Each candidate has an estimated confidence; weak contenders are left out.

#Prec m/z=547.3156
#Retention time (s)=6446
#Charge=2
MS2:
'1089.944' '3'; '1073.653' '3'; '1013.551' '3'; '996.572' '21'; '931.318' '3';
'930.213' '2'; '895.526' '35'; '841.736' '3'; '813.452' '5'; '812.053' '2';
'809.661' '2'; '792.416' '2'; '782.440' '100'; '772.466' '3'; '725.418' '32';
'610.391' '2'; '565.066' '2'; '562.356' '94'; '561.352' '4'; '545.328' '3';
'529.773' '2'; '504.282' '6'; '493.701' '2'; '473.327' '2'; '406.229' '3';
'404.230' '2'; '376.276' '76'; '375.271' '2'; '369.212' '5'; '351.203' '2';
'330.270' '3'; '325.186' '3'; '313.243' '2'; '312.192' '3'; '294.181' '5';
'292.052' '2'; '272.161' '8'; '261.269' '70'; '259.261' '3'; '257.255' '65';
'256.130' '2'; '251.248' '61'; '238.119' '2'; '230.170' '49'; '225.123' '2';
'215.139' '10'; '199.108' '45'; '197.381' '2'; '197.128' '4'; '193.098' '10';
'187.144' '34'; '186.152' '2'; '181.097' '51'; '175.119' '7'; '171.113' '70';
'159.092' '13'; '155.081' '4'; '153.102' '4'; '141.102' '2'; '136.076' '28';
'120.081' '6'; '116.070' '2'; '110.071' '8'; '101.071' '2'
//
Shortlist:
1. PTLGYWK(tmt) - 0.99
Molecular formula: C51[13C]4H81N10[15N]O12 | Calculated mass: 1092.6171 Da | Precursor mass error: -0.4 ppm | Matched intensity: 68% | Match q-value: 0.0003
Peak identities:
  136.076 Y immonium
  159.092 W immonium
  171.113 a2
  181.097 b2-H2O
  187.144 int. TL-CO
  197.128 int. TL-H2O
  199.108 b2
  215.139 int. TL
  230.170 whole tag
  272.161 int. TLG
  294.181 b3-H2O
  312.192 b3
  351.203 b4-H2O
  369.212 b4
  376.276 y1
  545.328 y2-NH3
  562.356 y2
  725.418 y3
  782.440 y4
  895.526 y5
  996.572 y6

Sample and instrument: Sample from Mytilus galloprovincialis. Mediterranean mussels were exposed for 7 and 28 days to seawater (control), an acetone solvent control, or 10 µg/L of the flame retardant TDCPP, and their gill proteomes were compared. Gill protein pools from the six treatments were labelled with TMT 6-plex, with one pool per treatment in each of three multiplexed experiments. Each experiment was split into eight high-pH reversed-phase fractions. The proteins were cleaved with trypsin. Note that the instrument was LTQ Orbitrap Elite.